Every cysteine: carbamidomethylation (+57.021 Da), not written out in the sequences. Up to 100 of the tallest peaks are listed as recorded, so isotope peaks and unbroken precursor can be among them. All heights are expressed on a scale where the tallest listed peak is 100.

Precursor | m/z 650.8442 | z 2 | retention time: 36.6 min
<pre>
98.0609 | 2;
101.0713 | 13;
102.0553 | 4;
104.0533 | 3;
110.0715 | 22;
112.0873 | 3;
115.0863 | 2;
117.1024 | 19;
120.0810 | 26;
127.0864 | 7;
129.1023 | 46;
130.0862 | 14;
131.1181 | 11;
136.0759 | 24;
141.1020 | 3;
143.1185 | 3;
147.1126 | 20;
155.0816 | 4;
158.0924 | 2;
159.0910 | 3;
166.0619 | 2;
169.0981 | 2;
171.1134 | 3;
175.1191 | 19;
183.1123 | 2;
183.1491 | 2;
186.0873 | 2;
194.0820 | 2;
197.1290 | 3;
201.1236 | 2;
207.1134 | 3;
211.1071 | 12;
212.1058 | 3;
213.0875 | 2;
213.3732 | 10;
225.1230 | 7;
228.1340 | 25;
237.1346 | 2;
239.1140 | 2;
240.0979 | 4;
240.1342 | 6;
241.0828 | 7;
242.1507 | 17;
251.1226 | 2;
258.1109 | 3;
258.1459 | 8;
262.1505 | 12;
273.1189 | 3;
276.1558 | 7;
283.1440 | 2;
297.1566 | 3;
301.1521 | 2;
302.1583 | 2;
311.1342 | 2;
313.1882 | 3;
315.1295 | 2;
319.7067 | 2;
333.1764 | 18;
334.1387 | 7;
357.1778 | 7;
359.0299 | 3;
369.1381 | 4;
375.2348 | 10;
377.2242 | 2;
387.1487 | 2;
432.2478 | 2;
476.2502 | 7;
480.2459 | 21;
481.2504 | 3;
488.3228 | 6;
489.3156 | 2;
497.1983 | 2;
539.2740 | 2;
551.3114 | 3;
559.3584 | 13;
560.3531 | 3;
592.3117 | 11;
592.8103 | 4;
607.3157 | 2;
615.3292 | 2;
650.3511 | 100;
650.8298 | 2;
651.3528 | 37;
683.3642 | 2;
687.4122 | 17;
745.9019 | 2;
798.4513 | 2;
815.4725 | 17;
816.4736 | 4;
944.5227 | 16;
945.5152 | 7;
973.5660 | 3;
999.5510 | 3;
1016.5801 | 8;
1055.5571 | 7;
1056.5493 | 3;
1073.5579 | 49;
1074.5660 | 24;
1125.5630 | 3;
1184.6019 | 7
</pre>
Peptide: VQEEQQALLSR 99%
Formula: C54H93N17O20 | Calculated mass: 1299.6783 Da | Intensity explained: 33% | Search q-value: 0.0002 | Neutral mass: 1299.674 Da
Peak identities: 101.0713 [imm(Q)] | 102.0553 [imm(E)] | 112.0873 [imm(R-NH3)] | 158.0924 [y1-NH3] | 175.1191 [y1] | 211.1071 [b2-NH3] | 228.1340 [b2] | 262.1505 [y2] | 313.1882 [internal QAL] | 357.1778 [b3] | 369.1381 [internal QEE-H2O] | 375.2348 [y3] | 387.1487 [internal QEE] | 488.3228 [y4] | 559.3584 [y5] | 592.3117 [y10-H2O++] | 592.8103 [y10-H2O++ isotope] | 687.4122 [y6] | 798.4513 [y7-NH3] | 815.4725 [y7] | 816.4736 [y7 isotope] | 944.5227 [y8] | 1055.5571 [y9-H2O] | 1073.5579 [y9] | 1074.5660 [y9 isotope]

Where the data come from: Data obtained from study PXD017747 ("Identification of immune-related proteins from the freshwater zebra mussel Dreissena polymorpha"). The biological material was derived from Dreissena polymorpha. Peptides were generated by digestion with trypsin. The peptides were measured on Q Exactive HF.